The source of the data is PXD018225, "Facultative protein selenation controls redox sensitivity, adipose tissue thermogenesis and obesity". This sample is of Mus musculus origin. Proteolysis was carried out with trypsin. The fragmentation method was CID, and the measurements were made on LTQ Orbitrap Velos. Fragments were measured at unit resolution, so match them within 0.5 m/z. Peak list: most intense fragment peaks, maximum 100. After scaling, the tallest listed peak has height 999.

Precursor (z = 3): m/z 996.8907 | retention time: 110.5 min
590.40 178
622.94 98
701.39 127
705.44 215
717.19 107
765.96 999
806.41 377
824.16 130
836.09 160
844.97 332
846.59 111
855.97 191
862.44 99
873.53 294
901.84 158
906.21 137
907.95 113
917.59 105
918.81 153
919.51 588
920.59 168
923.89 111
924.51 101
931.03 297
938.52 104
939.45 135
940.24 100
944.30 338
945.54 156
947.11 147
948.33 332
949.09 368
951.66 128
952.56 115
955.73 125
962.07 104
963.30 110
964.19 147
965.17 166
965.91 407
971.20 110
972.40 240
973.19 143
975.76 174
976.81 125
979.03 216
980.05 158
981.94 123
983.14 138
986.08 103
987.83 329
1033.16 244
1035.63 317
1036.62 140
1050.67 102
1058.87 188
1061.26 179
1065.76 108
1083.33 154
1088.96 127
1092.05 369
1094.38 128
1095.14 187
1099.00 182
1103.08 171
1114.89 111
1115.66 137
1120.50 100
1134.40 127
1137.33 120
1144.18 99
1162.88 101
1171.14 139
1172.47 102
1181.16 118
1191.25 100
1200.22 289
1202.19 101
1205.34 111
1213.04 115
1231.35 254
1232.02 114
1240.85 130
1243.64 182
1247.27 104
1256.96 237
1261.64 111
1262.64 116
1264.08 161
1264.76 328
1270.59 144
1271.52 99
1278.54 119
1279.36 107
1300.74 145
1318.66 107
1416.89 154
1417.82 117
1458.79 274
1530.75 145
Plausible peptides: {"[TMT6plex]-K[TMT6plex]IWC[Nethylmaleimide]FGPDGTGPNILTDITK[TMT6plex]": 0.99}
Modified residues: a TMT 6/10/11-plex tag on the N-terminus, a TMT 6/10/11-plex tag on K1, N-ethylmaleimide on C4 and a TMT 6/10/11-plex tag on K20; Chemical formula: C129[13C]12H221N28[15N]3O37S; Bond coverage: 12 of 19; Source protein: Elongation factor 2 (Eef2, P58252); Protein positions: 648-667; Species: Mus musculus; Neutral mass: 2987.650 Da
Annotation: y3 (590.40) | y4 (705.44) | y5 (806.41) | y6 (919.51) | y10 (1300.74) | y11(2+) (701.39) | y12 (1458.79) | b5 (1261.64) | b6 (1318.66) | b8 (1530.75) | b8(2+) (765.96) | b10(2+) (844.97) | b11(2+) (873.53) | b13(2+) (979.03) | b14(2+) (1035.63) | b15(2+) (1092.05) | b17(2+) (1200.22) | b18(2+) (1256.96) | y14(2+) or b10-18(2+) (836.09) | y9 or b5-18 (1243.64) | y6 13C (920.59)